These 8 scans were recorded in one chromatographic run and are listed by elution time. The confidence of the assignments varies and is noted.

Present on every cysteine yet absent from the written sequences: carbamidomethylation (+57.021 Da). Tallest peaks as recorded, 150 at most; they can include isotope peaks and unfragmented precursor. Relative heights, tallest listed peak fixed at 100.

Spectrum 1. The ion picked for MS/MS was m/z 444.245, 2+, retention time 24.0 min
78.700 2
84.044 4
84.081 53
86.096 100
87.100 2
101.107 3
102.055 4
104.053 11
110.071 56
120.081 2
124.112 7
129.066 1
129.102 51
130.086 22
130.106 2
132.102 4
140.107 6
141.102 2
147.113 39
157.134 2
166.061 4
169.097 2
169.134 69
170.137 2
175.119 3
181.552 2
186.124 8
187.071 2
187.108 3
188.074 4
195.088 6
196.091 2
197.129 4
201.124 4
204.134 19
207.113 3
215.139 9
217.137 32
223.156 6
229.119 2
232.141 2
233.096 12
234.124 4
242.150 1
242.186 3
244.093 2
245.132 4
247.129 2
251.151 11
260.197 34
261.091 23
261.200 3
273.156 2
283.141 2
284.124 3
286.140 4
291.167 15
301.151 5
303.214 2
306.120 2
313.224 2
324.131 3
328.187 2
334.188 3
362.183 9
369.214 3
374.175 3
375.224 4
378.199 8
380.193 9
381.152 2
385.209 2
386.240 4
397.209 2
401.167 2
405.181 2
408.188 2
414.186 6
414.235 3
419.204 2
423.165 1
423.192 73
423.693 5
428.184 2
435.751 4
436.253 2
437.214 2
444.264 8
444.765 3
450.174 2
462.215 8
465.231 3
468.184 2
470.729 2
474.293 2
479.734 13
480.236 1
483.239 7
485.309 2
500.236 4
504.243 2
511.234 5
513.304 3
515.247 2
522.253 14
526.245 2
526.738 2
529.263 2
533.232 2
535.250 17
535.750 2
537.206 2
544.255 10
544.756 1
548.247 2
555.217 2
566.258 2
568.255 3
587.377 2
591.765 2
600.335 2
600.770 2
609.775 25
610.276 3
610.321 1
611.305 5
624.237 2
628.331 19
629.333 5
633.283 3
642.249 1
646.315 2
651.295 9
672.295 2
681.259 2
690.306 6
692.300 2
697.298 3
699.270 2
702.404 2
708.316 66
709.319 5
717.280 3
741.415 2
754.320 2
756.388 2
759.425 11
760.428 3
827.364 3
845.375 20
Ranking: no peptide assigned
Observed mass: 886.475 Da

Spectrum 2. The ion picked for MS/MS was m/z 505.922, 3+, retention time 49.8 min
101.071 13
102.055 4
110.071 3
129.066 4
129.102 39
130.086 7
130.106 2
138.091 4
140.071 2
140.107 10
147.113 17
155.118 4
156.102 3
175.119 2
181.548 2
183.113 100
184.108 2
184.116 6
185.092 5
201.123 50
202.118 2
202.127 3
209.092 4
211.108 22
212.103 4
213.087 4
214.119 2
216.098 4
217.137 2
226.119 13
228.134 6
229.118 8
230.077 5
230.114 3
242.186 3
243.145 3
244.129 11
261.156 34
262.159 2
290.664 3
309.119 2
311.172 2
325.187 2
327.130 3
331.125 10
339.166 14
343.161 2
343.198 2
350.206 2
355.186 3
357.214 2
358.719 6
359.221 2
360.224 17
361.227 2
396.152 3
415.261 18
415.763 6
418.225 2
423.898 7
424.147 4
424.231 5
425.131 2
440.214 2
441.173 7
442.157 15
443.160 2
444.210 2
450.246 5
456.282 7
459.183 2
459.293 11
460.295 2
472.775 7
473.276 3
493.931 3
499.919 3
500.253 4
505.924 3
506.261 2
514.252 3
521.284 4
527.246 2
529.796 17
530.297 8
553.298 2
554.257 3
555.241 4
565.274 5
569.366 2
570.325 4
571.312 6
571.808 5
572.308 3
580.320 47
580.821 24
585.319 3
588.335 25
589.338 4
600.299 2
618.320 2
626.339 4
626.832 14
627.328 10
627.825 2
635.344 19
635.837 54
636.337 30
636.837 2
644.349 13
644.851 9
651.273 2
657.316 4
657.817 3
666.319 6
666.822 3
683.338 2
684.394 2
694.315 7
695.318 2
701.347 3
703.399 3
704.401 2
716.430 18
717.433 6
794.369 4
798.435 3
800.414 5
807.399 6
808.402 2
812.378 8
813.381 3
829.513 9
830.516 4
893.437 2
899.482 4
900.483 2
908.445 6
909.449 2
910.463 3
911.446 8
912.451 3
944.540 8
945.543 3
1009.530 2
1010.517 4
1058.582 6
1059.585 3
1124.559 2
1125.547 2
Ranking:
1. K[Propionyl]GQTHTLEDFQR, 0.35
2. anything else, 0.65
Observed mass: 1514.744 Da
Fragment assignments: 101.071 [Imm-Q], 102.055 [Imm-E], 110.071 [Imm-H], 175.119 [y1], 355.186 [b6^2], 450.246 [y3], 499.919 [prec-18^3], 500.253 [prec-17^3], 505.924 [prec^3], 506.261 [prec^3 isotope], 514.252 [y8-18^2], 565.274 [y4], 657.316 [y11-18^2], 657.817 [y11-18^2 isotope], 666.319 [y11^2], 666.822 [y11^2 isotope], 694.315 [y5], 695.318 [y5 isotope], 807.399 [y6], 808.402 [y6 isotope], 908.445 [y7], 909.449 [y7 isotope]

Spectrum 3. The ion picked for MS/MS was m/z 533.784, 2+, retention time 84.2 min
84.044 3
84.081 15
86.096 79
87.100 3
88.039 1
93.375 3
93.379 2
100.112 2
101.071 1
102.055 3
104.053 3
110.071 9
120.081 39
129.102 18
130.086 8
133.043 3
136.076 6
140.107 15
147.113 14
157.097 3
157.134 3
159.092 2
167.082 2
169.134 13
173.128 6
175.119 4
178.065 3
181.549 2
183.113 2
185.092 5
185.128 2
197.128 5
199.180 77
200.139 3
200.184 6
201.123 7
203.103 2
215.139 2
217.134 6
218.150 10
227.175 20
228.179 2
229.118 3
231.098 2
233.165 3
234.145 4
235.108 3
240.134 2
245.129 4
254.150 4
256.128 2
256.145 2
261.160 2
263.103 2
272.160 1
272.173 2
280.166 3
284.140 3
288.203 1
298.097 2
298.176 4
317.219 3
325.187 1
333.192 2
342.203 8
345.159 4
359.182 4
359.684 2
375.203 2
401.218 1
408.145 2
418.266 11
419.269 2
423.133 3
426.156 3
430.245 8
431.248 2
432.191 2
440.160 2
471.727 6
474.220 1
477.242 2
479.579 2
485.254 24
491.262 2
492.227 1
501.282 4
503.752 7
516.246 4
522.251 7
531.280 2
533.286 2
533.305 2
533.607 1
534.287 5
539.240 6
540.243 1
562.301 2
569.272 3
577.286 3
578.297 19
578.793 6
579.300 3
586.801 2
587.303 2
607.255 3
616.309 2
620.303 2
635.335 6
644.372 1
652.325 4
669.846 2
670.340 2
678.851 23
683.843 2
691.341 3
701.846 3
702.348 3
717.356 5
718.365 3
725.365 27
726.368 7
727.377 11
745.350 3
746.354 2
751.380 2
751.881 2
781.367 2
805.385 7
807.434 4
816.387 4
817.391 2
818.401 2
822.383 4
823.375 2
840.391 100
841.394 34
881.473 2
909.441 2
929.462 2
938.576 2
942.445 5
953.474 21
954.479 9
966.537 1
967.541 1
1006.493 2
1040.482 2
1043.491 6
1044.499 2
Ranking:
1. LLDFCK[Propionyl]SK, 0.90
Observed mass: 1065.553 Da
Fragment assignments: 84.081 [Imm-K-17], 86.096 [Imm-L/I], 87.100 [Imm-L/I isotope], 88.039 [Imm-D], 120.081 [Imm-F], 129.102 [y1-18], 130.086 [y1-17], 133.043 [Imm-C(cam)], 147.113 [y1], 199.180 [a2], 200.184 [a2 isotope], 201.123 [int LD-28], 227.175 [b2], 228.179 [b2 isotope], 229.118 [int LD], 234.145 [y2], 235.108 [int DF-28], 254.150 [int K[Propionyl]S-18], 263.103 [int DF], 272.160 [int K[Propionyl]S], 342.203 [b3], 345.159 [int CK[Propionyl]], 418.266 [y3], 419.269 [y3 isotope], 423.133 [int DFC], 432.191 [int CK[Propionyl]S], 477.242 [y7^2], 492.227 [int FCK[Propionyl]], 578.297 [y4], 579.300 [y4 isotope], 607.255 [int DFCK[Propionyl]], 725.365 [y5], 726.368 [y5 isotope], 822.383 [y6-18], 840.391 [y6], 841.394 [y6 isotope], 953.474 [y7], 954.479 [y7 isotope]

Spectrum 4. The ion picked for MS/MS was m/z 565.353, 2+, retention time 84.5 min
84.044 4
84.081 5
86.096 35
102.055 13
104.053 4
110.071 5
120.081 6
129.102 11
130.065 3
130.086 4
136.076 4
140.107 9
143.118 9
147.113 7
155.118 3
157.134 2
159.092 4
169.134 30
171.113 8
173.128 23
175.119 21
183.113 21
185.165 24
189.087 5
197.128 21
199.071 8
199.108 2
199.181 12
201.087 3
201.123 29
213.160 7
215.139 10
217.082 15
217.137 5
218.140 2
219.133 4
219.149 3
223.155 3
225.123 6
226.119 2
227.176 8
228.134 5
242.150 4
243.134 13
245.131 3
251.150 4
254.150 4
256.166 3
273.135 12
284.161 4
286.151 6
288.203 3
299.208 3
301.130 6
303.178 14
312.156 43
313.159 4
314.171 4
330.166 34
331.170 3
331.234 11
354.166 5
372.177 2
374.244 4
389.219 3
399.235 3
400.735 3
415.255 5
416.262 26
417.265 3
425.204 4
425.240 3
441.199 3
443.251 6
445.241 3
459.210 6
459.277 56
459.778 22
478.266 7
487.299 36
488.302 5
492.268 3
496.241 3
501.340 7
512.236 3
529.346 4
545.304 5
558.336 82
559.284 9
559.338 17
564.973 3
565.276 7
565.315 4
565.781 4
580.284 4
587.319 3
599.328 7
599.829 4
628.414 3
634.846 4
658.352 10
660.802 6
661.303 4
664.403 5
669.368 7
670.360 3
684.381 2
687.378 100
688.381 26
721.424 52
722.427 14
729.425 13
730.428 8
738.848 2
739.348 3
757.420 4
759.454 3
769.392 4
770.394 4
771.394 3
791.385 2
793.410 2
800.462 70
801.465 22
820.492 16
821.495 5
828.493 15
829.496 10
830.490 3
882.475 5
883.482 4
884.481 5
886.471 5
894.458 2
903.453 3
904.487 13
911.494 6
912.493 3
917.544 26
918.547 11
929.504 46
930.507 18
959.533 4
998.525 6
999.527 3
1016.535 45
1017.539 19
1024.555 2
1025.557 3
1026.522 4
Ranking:
1. LVPVGYGIK[Propionyl]K, 0.90
Observed mass: 1128.691 Da
Fragment assignments: 84.081 [Imm-K-17], 86.096 [Imm-L/I], 129.102 [y1-18], 130.086 [y1-17], 136.076 [Imm-Y], 147.113 [y1], 185.165 [a2], 213.160 [b2], 331.234 [y2], 459.277 [y8^2], 459.778 [y8^2 isotope], 501.340 [y4], 664.403 [y5], 721.424 [y6], 722.427 [y6 isotope], 820.492 [y7], 821.495 [y7 isotope], 917.544 [y8], 918.547 [y8 isotope]

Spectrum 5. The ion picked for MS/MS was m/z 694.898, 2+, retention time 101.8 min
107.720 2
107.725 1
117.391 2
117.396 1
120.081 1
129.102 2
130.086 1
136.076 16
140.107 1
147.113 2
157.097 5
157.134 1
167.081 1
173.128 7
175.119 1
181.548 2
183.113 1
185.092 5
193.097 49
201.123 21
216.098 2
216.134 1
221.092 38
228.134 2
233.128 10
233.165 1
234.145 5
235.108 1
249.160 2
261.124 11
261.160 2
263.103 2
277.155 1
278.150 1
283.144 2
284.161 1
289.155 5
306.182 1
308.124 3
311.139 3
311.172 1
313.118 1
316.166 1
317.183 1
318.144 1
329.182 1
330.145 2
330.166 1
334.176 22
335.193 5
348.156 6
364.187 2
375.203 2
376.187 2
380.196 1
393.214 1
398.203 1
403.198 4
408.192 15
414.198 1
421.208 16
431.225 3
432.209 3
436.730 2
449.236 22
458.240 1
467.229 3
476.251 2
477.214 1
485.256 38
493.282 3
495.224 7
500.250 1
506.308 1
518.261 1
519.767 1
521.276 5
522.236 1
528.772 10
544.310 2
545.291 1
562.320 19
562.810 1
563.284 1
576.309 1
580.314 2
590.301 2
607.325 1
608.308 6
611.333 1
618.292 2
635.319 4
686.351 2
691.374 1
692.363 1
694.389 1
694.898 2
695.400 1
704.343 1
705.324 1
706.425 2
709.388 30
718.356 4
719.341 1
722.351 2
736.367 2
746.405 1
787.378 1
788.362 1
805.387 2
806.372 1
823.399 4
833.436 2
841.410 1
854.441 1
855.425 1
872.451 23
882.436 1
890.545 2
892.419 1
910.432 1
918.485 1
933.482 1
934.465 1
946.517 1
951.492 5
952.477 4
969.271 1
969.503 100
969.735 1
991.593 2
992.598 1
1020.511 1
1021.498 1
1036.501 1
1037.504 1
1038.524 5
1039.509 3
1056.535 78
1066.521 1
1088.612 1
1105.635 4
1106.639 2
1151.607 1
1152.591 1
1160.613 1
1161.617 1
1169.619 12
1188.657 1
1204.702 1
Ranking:
1. SPVNTK[Propionyl]SLFK[Propionyl]R, 0.35
2. anything else, 0.65
Observed mass: 1387.781 Da
Fragment assignments: 120.081 [Imm-F], 157.097 [a2], 167.081 [b2-18], 175.119 [y1], 185.092 [b2], 284.161 [b3], 380.196 [b4-18], 398.203 [b4], 506.308 [y3], 694.898 [prec^2], 695.400 [prec^2 isotope], 706.425 [y5], 890.545 [y6], 991.593 [y7], 992.598 [y7 isotope], 1088.612 [y8-17], 1105.635 [y8], 1106.639 [y8 isotope], 1204.702 [y9]

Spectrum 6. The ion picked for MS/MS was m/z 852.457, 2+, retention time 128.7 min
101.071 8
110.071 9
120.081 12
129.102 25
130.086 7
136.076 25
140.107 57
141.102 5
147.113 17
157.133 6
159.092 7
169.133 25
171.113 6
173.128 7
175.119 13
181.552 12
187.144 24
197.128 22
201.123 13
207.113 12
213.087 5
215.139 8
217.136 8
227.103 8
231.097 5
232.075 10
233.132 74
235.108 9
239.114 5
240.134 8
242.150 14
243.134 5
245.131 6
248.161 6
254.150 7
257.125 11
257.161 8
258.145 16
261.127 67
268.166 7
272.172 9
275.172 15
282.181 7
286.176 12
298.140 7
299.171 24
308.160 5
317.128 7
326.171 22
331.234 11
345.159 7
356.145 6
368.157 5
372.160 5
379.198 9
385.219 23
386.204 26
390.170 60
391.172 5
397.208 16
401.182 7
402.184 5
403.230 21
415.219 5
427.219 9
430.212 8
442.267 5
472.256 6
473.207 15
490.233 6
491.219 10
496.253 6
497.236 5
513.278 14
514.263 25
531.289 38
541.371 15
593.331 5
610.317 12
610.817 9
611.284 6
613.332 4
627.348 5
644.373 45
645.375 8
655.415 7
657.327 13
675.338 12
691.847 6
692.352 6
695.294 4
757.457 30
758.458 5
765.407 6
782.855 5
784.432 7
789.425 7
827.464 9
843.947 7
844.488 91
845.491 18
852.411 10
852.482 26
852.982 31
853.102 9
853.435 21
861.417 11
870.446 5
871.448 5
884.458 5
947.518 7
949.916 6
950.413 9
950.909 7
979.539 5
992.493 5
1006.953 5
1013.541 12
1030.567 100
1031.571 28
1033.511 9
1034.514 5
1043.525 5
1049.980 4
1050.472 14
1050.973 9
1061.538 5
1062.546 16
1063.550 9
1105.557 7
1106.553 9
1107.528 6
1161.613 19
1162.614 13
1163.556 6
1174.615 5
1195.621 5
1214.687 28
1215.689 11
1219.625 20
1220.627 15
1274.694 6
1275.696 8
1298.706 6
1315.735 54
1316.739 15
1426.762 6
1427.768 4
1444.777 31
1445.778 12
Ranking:
1. LGQMIVDYENPLK[Propionyl]K, 0.40
2. anything else, 0.60
Observed mass: 1702.899 Da
Fragment assignments: 101.071 [Imm-Q], 129.102 [y1-18], 130.086 [y1-17], 136.076 [Imm-Y], 147.113 [y1], 171.113 [b2], 299.171 [b3], 331.234 [y2], 430.212 [b4], 541.371 [y4], 655.415 [y5], 843.947 [prec-17^2], 947.518 [y7], 1062.546 [y8], 1063.550 [y8 isotope], 1161.613 [y9], 1162.614 [y9 isotope], 1274.694 [y10], 1275.696 [y10 isotope]

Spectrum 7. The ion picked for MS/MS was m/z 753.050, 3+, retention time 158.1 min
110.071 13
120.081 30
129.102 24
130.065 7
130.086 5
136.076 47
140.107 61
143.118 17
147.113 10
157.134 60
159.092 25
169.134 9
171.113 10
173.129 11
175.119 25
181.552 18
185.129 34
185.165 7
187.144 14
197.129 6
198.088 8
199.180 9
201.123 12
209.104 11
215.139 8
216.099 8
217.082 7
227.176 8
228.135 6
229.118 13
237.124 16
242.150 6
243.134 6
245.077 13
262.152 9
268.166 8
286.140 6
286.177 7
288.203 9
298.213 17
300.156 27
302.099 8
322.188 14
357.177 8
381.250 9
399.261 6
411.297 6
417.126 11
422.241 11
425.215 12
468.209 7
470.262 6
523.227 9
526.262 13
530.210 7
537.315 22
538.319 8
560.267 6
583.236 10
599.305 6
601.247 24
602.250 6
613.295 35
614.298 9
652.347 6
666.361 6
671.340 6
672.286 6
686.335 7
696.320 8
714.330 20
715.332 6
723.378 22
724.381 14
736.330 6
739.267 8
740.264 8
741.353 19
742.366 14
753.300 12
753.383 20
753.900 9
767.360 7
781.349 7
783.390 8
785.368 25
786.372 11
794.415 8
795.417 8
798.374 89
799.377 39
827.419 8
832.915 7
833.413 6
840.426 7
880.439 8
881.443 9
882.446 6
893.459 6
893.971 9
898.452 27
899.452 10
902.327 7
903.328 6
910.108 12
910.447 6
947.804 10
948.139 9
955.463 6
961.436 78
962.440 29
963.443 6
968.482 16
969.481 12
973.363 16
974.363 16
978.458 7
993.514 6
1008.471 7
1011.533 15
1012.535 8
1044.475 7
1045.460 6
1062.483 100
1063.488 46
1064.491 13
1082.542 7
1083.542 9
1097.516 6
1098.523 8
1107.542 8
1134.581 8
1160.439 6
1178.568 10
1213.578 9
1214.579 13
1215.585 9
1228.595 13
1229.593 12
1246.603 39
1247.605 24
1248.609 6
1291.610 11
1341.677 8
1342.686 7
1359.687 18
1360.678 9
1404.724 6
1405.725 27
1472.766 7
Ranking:
1. ALDEGDIALLK[Propionyl]TYGQSTYSR, 0.90
Observed mass: 2256.128 Da
Fragment assignments: 136.076 [Imm-Y], 157.134 [a2], 175.119 [y1], 185.129 [b2], 198.088 [int QS-18], 199.180 [int LL-28], 201.123 [int LD-28], 216.099 [int QS], 217.082 [int DE-28], 227.176 [int LL], 229.118 [int LD], 245.077 [int DE], 262.152 [y2], 268.166 [int K[Propionyl]T-18], 286.140 [int GDI], 286.177 [int K[Propionyl]T], 298.213 [int LK[Propionyl]], 300.156 [b3], 302.099 [int DEG], 357.177 [int GDIA], 381.250 [int LK[Propionyl]T-18], 399.261 [int LK[Propionyl]T], 411.297 [int LLK[Propionyl]], 417.126 [int DEGD], 425.215 [y3], 468.209 [b5-18], 526.262 [y4], 583.236 [b6-18], 601.247 [b6], 602.250 [b6 isotope], 613.295 [y5], 614.298 [y5 isotope], 671.340 [y11-18^2], 686.335 [a7], 696.320 [b7-18], 714.330 [b7], 715.332 [b7 isotope], 741.353 [y6], 767.360 [b8-18], 781.349 [y7-17], 785.368 [b8], 786.372 [b8 isotope], 798.374 [y7], 799.377 [y7 isotope], 880.439 [b9-18], 881.443 [b9-18 isotope], 882.446 [b9-18 2nd isotope], 898.452 [b9], 899.452 [b9 isotope], 961.436 [y8], 962.440 [y8 isotope], 963.443 [y8 2nd isotope], 1011.533 [b10], 1012.535 [b10 isotope], 1044.475 [y9-18], 1045.460 [y9-17], 1062.483 [y9], 1063.488 [y9 isotope], 1064.491 [y9 2nd isotope], 1228.595 [y10-18], 1229.593 [y10-18 isotope], 1246.603 [y10], 1247.605 [y10 isotope], 1248.609 [y10 2nd isotope], 1341.677 [y11-18], 1342.686 [y11-18 isotope], 1359.687 [y11], 1472.766 [y12]

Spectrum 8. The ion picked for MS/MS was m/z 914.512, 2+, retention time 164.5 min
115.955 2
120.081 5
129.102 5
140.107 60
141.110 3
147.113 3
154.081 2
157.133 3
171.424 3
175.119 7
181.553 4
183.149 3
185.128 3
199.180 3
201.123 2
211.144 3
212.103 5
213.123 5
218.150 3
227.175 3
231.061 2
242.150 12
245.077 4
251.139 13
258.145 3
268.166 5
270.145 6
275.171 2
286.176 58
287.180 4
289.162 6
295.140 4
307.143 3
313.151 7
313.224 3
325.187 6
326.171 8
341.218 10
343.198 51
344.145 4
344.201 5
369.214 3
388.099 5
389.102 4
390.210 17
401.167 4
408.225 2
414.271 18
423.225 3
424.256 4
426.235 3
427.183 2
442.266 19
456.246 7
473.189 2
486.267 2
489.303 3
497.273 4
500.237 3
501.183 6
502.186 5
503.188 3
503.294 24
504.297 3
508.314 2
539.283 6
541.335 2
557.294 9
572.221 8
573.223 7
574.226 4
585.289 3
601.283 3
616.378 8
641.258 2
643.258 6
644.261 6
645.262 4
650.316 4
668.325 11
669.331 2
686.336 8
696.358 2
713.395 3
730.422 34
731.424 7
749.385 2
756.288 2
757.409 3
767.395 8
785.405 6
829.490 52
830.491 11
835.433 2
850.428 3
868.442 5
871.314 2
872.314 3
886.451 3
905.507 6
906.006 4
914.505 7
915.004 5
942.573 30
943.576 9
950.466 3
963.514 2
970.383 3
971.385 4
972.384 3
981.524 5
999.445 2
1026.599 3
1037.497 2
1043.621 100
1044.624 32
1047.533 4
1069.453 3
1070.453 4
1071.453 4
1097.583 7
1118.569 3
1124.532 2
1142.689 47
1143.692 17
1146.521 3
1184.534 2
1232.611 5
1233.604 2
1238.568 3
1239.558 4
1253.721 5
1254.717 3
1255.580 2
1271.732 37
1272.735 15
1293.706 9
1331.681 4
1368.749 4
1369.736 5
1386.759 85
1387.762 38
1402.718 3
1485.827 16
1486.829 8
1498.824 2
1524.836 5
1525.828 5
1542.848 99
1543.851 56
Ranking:
1. TK[Propionyl]GVDEVTIVNILTNR, 0.90
Observed mass: 1827.009 Da
Fragment assignments: 175.119 [y1], 199.180 [int IL-28], 201.123 [int VT], 227.175 [int IL], 242.150 [int K[Propionyl]G], 245.077 [int DE], 268.166 [b2-18], 286.176 [b2], 287.180 [b2 isotope], 289.162 [y2], 325.187 [b3-18], 326.171 [b3-17], 341.218 [int K[Propionyl]GV], 343.198 [b3], 344.145 [int VDE], 344.201 [b3 isotope], 390.210 [y3], 401.167 [int GVDE], 414.271 [a4], 424.256 [b4-18], 442.266 [b4], 456.246 [int K[Propionyl]GVD], 486.267 [y4-17], 503.294 [y4], 504.297 [y4 isotope], 539.283 [b5-18], 557.294 [b5], 616.378 [y5], 668.325 [b6-18], 669.331 [b6-18 isotope], 686.336 [b6], 713.395 [y6-17], 730.422 [y6], 731.424 [y6 isotope], 757.409 [a7], 767.395 [b7-18], 785.405 [b7], 829.490 [y7], 830.491 [y7 isotope], 868.442 [b8-18], 886.451 [b8], 905.507 [prec-18^2], 906.006 [prec-18^2 isotope], 942.573 [y8], 943.576 [y8 isotope], 981.524 [b9-18], 1026.599 [y9-17], 1043.621 [y9], 1044.624 [y9 isotope], 1142.689 [y10], 1143.692 [y10 isotope], 1253.721 [y11-18], 1254.717 [y11-18 isotope], 1271.732 [y11], 1272.735 [y11 isotope], 1368.749 [y12-18], 1369.736 [y12-17], 1386.759 [y12], 1387.762 [y12 isotope], 1485.827 [y13], 1486.829 [y13 isotope], 1524.836 [y14-18], 1525.828 [y14-17], 1542.848 [y14], 1543.851 [y14 isotope]

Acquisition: Species listed for the study: Escherichia coli and Homo sapiens. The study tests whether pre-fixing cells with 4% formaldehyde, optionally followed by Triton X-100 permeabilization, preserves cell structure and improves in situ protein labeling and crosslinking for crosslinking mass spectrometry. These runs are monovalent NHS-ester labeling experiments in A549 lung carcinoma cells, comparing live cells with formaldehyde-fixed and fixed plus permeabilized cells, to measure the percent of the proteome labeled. Recorded for this sample: strain: A549; material: cells; treatment: no fixation; dose: 1 mM labeling reagent; time: 30 min labeling; medium: Ham's F-12K with 10% FBS. The proteins underwent trypsin digestion. How were the spectra acquired? On Orbitrap Eclipse, using HCD.